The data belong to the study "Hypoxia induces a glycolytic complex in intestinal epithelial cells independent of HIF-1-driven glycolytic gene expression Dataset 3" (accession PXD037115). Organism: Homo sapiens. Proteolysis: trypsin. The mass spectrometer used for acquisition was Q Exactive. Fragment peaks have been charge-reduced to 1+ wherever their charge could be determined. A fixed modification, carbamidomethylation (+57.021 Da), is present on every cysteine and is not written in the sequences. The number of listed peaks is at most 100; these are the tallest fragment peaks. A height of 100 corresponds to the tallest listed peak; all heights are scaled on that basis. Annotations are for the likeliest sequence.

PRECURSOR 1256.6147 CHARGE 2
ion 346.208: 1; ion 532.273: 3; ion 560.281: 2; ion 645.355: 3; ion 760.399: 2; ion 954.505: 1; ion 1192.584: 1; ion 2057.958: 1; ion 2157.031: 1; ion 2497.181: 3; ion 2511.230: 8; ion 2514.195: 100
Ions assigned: 560.281 b5, 760.399 b7
Assignment: NGFIQSLKDDPSQSANLLAEAKK, carrying a calcium ion in place of two protons (+37.947 Da) at an undetermined site
Certainty: 40%
Next best: none in contention
Observed mass: 2511.215 Da